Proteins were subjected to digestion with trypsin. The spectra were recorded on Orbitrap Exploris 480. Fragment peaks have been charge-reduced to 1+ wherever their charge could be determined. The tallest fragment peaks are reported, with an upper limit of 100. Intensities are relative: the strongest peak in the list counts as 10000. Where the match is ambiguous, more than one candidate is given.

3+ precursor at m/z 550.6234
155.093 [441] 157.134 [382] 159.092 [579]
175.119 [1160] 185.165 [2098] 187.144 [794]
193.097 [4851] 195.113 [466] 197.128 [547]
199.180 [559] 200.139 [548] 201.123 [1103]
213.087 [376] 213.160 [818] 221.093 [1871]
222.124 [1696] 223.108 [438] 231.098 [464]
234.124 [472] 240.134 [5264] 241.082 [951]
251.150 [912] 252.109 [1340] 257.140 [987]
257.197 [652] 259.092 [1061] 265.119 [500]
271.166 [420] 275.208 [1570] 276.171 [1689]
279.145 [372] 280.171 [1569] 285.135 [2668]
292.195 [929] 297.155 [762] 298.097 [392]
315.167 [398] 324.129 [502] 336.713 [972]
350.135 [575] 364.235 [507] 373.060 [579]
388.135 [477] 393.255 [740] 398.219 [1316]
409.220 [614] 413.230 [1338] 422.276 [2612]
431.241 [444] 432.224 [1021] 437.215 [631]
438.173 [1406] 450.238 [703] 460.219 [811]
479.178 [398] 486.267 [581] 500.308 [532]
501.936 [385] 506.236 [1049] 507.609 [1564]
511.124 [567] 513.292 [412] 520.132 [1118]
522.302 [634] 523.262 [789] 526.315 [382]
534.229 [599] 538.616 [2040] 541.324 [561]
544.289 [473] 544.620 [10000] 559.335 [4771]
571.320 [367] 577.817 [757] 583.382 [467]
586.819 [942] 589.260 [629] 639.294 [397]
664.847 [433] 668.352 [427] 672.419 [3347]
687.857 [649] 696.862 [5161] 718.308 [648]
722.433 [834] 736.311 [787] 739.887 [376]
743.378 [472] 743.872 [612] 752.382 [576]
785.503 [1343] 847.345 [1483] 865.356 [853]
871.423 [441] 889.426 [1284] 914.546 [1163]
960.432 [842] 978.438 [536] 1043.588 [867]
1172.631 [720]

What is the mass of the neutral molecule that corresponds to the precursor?
Subtract 1.00728 from the m/z and multiply the result by 3: 1648.848 Da.

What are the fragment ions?
275.208 = y2+, 422.276 = y3+, 559.335 = y4+, 280.171 = y4++, 672.419 = y5+, 336.713 = y5++, 785.503 = y6+, 393.255 = y6++, 914.546 = y7+, 1043.588 = y8+, 522.302 = y8++, 1172.631 = y9+, 586.819 = y9++, 668.352 = y10++, 696.862 = y11++, 507.609 = y12+++, 315.167 = b3+, 736.311 = b6+, 865.356 = b7+, 978.438 = b8+, 752.382 = b12++, 257.197 = y2-H2O+, 541.324 = y4-H2O+, 513.292 = y8-H2O++, 577.817 = y9-H2O++, 687.857 = y11-H2O++, 240.134 = b2-H2O+, 297.155 = b3-H2O+, 460.219 = b4-H2O+, 589.260 = b5-H2O+, 718.308 = b6-H2O+, 847.345 = b7-H2O+, 960.432 = b8-H2O+, 743.378 = b12-H2O++, 743.872 = b12-NH3++, 544.620 = precursor-H2O+++, 193.097 = internal GY-CO, 221.093 = internal GY, 231.098 = internal EE-CO, 241.082 = internal EE-H2O, 251.150 = internal IH, 257.140 = internal HF-CO, 259.092 = internal EE, 276.171 = internal FK, 285.135 = internal HF, 350.135 = internal GYE, 364.235 = internal IIH, 388.135 = internal EEE, 398.219 = internal IHF, 413.230 = internal HFK, 479.178 = internal GYEE, 526.315 = internal IHFK

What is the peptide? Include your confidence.
Q[Deamidated]KGYEEEIIHFKK [firm, 99%]